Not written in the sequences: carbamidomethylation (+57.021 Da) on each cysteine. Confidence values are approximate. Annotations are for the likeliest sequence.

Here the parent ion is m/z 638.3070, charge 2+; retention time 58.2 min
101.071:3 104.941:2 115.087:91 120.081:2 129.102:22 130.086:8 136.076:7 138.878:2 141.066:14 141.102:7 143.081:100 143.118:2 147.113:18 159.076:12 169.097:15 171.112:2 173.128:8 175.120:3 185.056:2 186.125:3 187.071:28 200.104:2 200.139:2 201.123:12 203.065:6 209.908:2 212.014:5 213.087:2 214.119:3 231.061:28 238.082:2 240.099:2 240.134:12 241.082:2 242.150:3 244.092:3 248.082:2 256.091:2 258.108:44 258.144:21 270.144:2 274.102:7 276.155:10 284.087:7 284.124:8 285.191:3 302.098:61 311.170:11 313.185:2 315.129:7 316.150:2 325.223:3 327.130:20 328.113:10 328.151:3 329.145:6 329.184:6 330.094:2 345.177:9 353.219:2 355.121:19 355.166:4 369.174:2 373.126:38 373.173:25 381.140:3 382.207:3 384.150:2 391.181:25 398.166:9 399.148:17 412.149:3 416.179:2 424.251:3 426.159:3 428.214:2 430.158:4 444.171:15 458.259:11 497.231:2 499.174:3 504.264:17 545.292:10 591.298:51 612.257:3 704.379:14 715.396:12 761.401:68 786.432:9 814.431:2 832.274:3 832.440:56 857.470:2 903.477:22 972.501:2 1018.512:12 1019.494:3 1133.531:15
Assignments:
147.113,y1+ +K
276.155,y2+ +E
391.181,y3+ +S(+27.99)
504.264,y4+ +I
591.298,y5+ +S
704.379,y6+ +L
761.401,y7+ +G
832.440,y8+ +A
903.477,y9+ +A
1018.512,y10+ +D
1133.531,y11+ +D
143.081,b2+ +AA
258.108,b3+ +D
444.171,b5+ +DA
129.102,y1-H2O+
130.086,y1-NH3+
258.144,y2-H2O+
373.173,y3-H2O+
814.431,y8-H2O+
240.099,b3-H2O+
355.121,b4-H2O+
426.159,b5-H2O+
115.087,a2+
416.179,a5+
143.118,int GL-CO
159.076,int AD-CO
171.112,int GL
173.128,int LS-CO
187.071,int AD
200.104,int AAG
201.123,int LS
203.065,int DD-CO
231.061,int DD
242.150,int AGL
302.098,int ADD
313.185,int AAGL
315.129,int DAAG
316.150,int SIS(+27.99)
329.184,int AGLS
Ranked matches:
#1 AADDAAGLSIS(+27.99)EK [90%]
Modified residues: formylation on S11
Molecular formula: C52H86N14O23
Mass error: +0.3 ppm
Matched intensity: 71%
Bond coverage: 11 of 12
Observed mass: 1274.599 Da

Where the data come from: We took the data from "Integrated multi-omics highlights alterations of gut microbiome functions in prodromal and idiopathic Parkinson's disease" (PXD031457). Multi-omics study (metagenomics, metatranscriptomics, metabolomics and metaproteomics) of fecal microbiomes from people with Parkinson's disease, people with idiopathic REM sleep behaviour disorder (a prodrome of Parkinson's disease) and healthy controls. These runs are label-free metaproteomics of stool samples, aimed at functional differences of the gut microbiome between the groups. Recorded for this sample: organism: human gut metagenome; material: feces; clinical group: idiopathic REM sleep behaviour disorder. Cleaved with trypsin. Instrument of acquisition: Q Exactive HF.